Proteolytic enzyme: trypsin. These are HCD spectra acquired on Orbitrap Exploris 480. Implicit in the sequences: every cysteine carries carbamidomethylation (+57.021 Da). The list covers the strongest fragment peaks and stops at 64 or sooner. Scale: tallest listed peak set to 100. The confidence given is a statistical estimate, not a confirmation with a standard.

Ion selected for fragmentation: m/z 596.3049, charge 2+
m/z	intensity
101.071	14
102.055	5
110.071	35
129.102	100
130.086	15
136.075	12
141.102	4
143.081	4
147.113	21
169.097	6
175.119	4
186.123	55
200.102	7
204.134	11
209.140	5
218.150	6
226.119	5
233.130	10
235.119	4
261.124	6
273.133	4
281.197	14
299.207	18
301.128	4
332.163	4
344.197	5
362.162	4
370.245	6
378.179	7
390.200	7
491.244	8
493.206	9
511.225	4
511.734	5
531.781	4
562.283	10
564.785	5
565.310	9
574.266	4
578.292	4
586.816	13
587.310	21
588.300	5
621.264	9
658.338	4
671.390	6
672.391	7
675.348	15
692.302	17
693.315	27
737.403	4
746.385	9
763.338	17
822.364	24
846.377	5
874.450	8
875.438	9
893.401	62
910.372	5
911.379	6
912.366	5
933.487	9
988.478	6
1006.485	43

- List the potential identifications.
  GKIAEMATGEGK
Estimated confidence: secure, 99%
Other contenders: n/a

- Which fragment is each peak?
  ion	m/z
y1 +K	147.113
y2 +G	204.134
y4 +GE	390.200
y5 +T	491.244
y6 +A	562.283
y8 +EM	822.364
y9 +A	893.401
y10 +I	1006.485
b2 +GK	186.123
b3 +I	299.207
b4 +A	370.245
b10	988.478
y1-H2O	129.102
y1-NH3	130.086
y6-NH3(2+)	273.133
b2-NH3	169.097
b3-H2O	281.197
immonium E	102.055
Likely also present: KNTPYAAQM(+15.99)AAQDCAK (3+), giving y2 218.150, y3 378.179, y4 493.206, y5 621.264, b6 675.348, y6 692.302, b7 746.385, y7 763.338, y8 910.372